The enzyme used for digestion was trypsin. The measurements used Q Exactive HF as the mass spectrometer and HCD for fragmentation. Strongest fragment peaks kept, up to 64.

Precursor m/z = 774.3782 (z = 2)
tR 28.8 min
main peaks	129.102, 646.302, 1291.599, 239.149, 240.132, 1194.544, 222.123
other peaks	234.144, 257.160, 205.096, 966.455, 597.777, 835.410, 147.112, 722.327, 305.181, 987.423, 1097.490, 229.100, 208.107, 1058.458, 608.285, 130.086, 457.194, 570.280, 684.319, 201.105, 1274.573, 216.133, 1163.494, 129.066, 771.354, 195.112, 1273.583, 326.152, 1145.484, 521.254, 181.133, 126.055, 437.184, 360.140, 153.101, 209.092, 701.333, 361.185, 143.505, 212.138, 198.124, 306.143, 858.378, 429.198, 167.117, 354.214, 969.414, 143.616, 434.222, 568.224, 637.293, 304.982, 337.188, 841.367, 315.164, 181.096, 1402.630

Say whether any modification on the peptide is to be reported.
Nope.

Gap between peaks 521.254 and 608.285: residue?
For a gap of 87.031, the match is serine (S), with residue mass 87.032.

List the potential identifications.
1) KQPPMMLNSSEASK, probability 99%

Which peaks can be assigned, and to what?
y1-18	129.102
y12^2+	646.302
y12	1291.599
b2-18	239.149
b2-17	240.132
y11	1194.544
y2	234.144
b2	257.160
y9	966.455
y11^2+	597.777
y8	835.410
y1	147.112
y7	722.327
y3	305.181
y10	1097.490
int(PM)	229.100
y6	608.285
y1-17	130.086
int(PPMM)	457.194
int(PPMML)	570.280
int(PPMMLN)	684.319
int(PM-28)	201.105
y12-17	1274.573
y2-18	216.133
int(PP)	195.112
y12-18	1273.583
int(PPM)	326.152
y5	521.254
int(PMM)	360.140
b13^2+	701.333
int(PP-28)	167.117
b3	354.214
y4	434.222
y12-18^2+	637.293
b3-17	337.188
int(LNS)	315.164
y13-17	1402.630

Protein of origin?
Kinesin-like protein KIF11 (Kif11, Q6P9P6), residues 953 to 966.

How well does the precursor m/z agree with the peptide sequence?
Using the theoretical m/z of 774.3815, one obtains an error of -4.2 ppm.

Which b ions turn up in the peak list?
b2, b3 and b13.

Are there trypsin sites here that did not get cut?
The count is 1, after K1.